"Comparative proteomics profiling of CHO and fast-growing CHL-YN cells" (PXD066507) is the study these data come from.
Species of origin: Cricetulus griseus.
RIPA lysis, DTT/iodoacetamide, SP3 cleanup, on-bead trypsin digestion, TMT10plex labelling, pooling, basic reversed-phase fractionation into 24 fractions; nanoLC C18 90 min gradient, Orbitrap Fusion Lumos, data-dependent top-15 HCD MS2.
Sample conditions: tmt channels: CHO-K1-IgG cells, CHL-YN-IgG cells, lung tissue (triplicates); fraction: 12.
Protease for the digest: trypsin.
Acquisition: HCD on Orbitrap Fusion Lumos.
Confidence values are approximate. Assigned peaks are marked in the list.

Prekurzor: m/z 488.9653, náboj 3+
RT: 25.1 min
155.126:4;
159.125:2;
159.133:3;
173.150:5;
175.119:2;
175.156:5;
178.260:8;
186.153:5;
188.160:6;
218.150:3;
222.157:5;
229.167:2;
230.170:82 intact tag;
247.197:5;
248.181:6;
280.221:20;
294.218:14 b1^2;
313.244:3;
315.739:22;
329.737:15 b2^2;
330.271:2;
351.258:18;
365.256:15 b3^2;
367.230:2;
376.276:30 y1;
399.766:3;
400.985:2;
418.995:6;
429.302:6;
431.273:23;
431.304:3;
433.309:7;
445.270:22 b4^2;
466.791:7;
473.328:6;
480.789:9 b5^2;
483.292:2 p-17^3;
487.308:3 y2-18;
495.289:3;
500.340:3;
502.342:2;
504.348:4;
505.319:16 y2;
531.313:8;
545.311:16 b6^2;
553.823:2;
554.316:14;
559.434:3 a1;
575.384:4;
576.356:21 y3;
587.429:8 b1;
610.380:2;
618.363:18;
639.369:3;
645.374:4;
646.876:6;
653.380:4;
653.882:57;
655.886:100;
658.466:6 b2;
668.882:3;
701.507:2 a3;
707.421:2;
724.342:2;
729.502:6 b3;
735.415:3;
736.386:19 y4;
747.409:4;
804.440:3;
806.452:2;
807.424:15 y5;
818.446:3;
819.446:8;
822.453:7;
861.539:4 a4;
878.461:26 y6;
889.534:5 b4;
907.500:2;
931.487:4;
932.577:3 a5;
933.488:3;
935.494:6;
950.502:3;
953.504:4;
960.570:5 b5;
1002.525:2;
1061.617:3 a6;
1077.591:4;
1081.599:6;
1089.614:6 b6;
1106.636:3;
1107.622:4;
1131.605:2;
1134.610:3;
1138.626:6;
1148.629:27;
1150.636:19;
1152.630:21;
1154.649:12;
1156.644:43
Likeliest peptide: [TMT6plex]-K[TMT6plex]AAC[Carbamidomethyl]AEK[TMT6plex] (0.99)
Modifications: a TMT 6/10/11-plex tag on the N-terminus, a TMT 6/10/11-plex tag on K1, carbamidomethylation on C4 and a TMT 6/10/11-plex tag on K7
Molecular formula: C55[13C]12H116N13[15N]3O17S
Calculated monoisotopic mass: 1463.8739 Da
Precursor error: +0.1 ppm
Matched intensity: 36%
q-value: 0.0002
Observed mass: 1463.874 Da
Order not shown by the fragments: none